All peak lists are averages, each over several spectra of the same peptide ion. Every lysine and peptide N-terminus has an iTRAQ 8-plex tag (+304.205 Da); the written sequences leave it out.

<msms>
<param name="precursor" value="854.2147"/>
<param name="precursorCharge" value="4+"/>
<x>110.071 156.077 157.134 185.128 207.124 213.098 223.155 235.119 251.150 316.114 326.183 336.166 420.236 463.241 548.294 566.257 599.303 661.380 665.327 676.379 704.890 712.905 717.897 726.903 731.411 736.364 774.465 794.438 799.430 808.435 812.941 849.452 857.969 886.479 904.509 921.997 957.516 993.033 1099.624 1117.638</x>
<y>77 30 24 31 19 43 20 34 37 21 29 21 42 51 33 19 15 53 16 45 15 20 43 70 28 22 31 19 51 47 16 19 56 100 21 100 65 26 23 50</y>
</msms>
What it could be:
1) DQLLELTPHTYVGAAAALALAVDEALHLGH, probability 99%
Modified residues: only the fixed ones
Chemical formula: C147[13C]7H245N40[15N]O46
Calculated monoisotopic mass: 3412.8298 Da
Bonds covered: 17 of 29
Stretches of unproven order: E5-T7, P8-H9, A17-L26
Assigned peaks: {"110.07": "immonium H", "156.08": "y(1)+", "157.13": "int(AL-CO)", "185.13": "int(AL)", "207.12": "int(PH-CO)", "213.10": "y(2)+", "223.16": "int(LH-CO)", "235.12": "int(PH)", "251.15": "int(LH)", "316.11": "int(DEA)", "326.18": "y(3)+", "336.17": "int(TPH)", "420.24": "b(1)+", "463.24": "y(4)+", "548.29": "b(2)+", "661.38": "b(3)+", "676.38": "b(9)++", "717.90": "b(10)-H2O++", "726.90": "b(10)++", "774.47": "b(4)+", "799.43": "b(11)-H2O++", "808.44": "b(11)++", "812.94": "y(17)-H2O++", "849.45": "b(12)-NH3++", "857.97": "b(12)++", "886.48": "b(13)++", "922.00": "b(14)++", "957.52": "b(15)++", "993.03": "b(16)++", "1099.62": "b(7)-H2O+", "1117.64": "b(7)+"}

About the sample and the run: This sample is of Arabidopsis thaliana origin. Ion dissociation was performed by HCD.